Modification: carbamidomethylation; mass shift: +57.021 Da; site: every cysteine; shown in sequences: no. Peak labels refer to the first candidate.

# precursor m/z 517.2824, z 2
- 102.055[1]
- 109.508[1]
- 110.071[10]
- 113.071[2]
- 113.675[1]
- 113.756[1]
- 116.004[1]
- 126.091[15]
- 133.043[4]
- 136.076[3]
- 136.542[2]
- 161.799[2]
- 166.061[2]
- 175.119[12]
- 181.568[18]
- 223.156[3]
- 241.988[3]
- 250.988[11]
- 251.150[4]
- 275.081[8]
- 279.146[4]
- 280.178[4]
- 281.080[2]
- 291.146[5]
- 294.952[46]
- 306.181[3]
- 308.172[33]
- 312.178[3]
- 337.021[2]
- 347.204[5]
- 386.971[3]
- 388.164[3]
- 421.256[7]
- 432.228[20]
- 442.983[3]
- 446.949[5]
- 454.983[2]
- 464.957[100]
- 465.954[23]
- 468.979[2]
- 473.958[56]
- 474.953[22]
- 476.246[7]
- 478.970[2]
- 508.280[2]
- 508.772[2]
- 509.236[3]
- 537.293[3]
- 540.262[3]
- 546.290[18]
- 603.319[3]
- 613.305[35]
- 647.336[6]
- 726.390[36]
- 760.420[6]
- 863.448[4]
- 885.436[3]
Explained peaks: 102.06: E immonium, 110.07: H immonium, 126.09: K(ac)-NH3 immonium, 175.12: y1, 280.18: a2, 291.15: b2-NH3, 308.17: b2, 347.20: y3, 421.26: b3, 432.23: y7^2, 476.25: y4, 508.28: prec-H2O^2, 508.77: prec-NH3^2, 613.31: y5, 726.39: y6, 863.45: y7
Leading candidate: K[+42.0106]HIHETAR
Match probability: 0.99
Lower-ranked matches: none in contention
Mods: acetylation on K1; Calculated mass: 1032.5465 Da; Protein: Putative proline--tRNA ligase YHR020W (YHR020W, P38708); Position in protein: 493-500; Taxon: Saccharomyces cerevisiae; Measured neutral mass: 1032.550 Da; Order taken from the database: T6-A7

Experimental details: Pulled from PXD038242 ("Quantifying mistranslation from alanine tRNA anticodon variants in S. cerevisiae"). Taxon: Saccharomyces cerevisiae. Recorded for this sample: material: cells; medium: medium lacking leucine and uracil. Cleaved with trypsin. The instrument in this experiment was Orbitrap Eclipse; ions were fragmented by HCD.